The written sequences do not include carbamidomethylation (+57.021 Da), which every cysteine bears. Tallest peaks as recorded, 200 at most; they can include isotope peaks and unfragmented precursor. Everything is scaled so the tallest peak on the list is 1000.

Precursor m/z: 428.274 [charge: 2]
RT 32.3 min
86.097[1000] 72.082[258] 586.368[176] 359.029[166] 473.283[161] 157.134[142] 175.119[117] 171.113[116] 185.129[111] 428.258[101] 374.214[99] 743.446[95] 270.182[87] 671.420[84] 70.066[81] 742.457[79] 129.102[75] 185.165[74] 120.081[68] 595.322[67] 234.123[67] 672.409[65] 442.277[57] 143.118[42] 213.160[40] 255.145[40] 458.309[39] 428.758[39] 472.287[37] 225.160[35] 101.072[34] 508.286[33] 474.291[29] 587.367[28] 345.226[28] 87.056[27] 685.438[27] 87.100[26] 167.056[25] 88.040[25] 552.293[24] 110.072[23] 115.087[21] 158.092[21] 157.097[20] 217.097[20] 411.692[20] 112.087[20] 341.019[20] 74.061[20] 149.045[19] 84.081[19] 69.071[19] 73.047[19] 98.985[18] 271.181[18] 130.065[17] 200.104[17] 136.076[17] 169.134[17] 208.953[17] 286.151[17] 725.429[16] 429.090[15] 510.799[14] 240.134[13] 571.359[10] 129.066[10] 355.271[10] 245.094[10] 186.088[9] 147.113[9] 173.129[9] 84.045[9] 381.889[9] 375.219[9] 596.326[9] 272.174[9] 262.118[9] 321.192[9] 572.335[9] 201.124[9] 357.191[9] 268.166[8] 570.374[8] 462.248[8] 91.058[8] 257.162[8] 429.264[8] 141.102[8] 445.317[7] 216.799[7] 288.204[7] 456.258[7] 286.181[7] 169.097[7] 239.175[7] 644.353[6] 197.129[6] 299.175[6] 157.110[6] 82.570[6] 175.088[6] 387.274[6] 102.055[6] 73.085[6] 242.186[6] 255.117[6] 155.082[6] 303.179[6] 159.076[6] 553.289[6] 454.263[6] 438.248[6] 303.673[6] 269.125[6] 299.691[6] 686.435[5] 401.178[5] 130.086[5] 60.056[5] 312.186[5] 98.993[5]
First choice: IGVLVAQR, probability 99%
Modifications: none
Chemical formula: C38H70N12O10
Monoisotopic mass: 854.5338 Da
Bond coverage: 7 of 7
Protein's organism: Frankia alni
Order taken from the database: none
Peak assignments:
72.082 → imm. V
73.085 → imm. V iso1
84.045 → imm. Q-NH3
86.097 → imm. L/I
87.100 → imm. L/I iso1
101.072 → imm. Q
112.087 → imm. R-NH3
129.102 → int GV-CO
143.118 → a(2)
157.097 → int GV
157.110 → y(1)-H2O
158.092 → y(1)-NH3
171.113 → b(2)
175.119 → y(1)
185.165 → int VL-CO
200.104 → int AQ
213.160 → int VL
242.186 → a(3)
270.182 → b(3)
286.151 → y(2)-NH3
303.179 → y(2)
357.191 → y(3)-NH3
374.214 → y(3)
375.219 → y(3) iso1
456.258 → y(4)-NH3
473.283 → y(4)
474.291 → y(4) iso1
586.368 → y(5)
587.367 → y(5) iso1
685.438 → y(6)
725.429 → y(7)-NH3
742.457 → y(7)

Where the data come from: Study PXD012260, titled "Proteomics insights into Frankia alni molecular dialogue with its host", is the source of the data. Taxonomy: Frankia alni ACN14a. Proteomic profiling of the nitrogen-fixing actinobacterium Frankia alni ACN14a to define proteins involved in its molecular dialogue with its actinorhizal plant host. Proteins were proteolysed with trypsin. Measured on Q Exactive.